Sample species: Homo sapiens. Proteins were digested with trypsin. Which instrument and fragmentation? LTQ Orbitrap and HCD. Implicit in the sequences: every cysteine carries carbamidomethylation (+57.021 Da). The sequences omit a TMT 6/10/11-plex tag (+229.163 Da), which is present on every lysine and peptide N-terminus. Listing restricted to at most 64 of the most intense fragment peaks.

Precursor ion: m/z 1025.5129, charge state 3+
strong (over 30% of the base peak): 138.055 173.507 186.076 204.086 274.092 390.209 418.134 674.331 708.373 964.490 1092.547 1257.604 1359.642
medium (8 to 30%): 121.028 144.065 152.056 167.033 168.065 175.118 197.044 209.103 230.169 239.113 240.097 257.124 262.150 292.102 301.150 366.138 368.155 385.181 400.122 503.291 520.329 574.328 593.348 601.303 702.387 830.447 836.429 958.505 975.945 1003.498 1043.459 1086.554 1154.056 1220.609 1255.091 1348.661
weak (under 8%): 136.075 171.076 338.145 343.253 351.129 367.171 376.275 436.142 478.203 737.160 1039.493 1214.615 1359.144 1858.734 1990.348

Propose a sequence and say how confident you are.
LSYDQQQQQQQQQQQQQQALQSR (prob. 0.99)

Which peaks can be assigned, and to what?
1092.547 [b7], 390.209 [y3], 708.373 [b4], 964.490 [b6], 1220.609 [b8], 175.118 [y1], 574.328 [y5], 503.291 [y4], 230.169 [intact tag], 262.150 [y2], 593.348 [b3], 830.447 [y7], 702.387 [y6], 1348.661 [b9], 958.505 [y8], 836.429 [b5], 385.181 [int(QQQ)], 1086.554 [y9], 1214.615 [y10], 343.253 [b1], 136.075 [imm. Y]

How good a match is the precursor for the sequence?
Theoretical m/z 1025.5116; mass error +1.3 ppm.